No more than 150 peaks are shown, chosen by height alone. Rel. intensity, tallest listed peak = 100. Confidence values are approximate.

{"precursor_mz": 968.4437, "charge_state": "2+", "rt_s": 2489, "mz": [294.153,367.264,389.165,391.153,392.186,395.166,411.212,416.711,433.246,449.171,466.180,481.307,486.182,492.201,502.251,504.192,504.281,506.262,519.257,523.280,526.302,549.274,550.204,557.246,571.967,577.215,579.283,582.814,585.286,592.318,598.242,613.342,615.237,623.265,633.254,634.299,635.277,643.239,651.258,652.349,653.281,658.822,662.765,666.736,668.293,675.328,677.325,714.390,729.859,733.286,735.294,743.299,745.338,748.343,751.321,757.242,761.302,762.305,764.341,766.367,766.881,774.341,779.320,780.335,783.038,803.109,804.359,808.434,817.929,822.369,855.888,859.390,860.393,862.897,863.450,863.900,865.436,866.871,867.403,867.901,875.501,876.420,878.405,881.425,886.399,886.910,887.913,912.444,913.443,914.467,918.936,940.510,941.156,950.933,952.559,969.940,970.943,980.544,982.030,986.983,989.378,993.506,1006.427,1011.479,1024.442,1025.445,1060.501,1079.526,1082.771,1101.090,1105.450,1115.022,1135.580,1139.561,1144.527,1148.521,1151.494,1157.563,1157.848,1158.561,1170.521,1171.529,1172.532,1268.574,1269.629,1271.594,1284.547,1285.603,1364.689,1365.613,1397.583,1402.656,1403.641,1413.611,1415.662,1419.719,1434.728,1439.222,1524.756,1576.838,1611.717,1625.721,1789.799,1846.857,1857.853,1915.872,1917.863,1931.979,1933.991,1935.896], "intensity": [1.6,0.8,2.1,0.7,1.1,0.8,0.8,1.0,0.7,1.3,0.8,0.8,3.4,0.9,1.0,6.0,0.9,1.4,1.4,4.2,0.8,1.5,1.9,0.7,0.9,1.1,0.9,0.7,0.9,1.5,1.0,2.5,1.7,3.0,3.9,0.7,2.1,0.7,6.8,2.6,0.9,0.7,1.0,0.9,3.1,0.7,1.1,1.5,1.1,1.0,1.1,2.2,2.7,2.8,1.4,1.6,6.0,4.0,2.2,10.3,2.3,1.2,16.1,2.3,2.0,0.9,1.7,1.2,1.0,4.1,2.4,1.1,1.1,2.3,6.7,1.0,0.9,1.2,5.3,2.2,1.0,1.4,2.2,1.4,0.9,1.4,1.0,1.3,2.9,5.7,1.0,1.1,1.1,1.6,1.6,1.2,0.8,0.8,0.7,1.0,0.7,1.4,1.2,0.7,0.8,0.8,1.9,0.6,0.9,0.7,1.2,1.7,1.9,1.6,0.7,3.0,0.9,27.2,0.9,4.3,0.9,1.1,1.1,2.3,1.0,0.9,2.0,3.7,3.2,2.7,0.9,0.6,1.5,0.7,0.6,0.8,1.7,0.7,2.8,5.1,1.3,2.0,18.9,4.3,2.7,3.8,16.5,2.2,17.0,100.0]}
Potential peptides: {"TTADDFQPFFNEKTFGA": "near certain"}
Mods: none
Calculated monoisotopic mass: 1934.8687 Da
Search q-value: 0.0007
Precursor neutral mass: 1934.873 Da
Peptide ends: one end was not made by the enzyme
Interpreted peaks: 389.165 (b(4)); 486.182 (b(5)-H2O); 504.192 (b(5)); 506.262 (y(5)-NH3); 519.257 (internal FNEK); 523.280 (y(5)); 579.283 (y(10)++); 623.265 (a(6)); 633.254 (b(6)-H2O); 634.299 (y(11)-H2O++); 635.277 (internal PFFNE); 651.258 (b(6)); 751.321 (a(7)); 761.302 (b(7)-H2O); 762.305 (b(7)-H2O iso1); 766.367 (y(7)); 779.320 (b(7)); 867.403 (y(15)++); 867.901 (y(15)++ iso1); 886.399 (b(15)-H2O++); 886.910 (b(15)-NH3++); 913.443 (y(8)); 1006.427 (b(9)-NH3); 1060.501 (y(9)); 1139.561 (y(10)-H2O); 1157.563 (y(10)); 1158.561 (y(10) iso1); 1170.521 (b(10)); 1171.529 (b(10) iso1); 1172.532 (b(10) iso2); 1268.574 (y(11)-NH3); 1284.547 (b(11)); 1285.603 (y(11)); 1413.611 (b(12)); 1415.662 (y(12)-NH3); 1625.721 (b(14)-NH3); 1789.799 (b(15)); 1846.857 (b(16))

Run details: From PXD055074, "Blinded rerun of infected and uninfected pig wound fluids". This sample is of Sus scrofa domesticus origin. Recorded for this sample: material: wound fluid from dressing; time: 24 hours post infection (day 1); extract: endogenous peptides (30 kDa filtrate). The digestion used trypsin. The data come from timsTOF HT.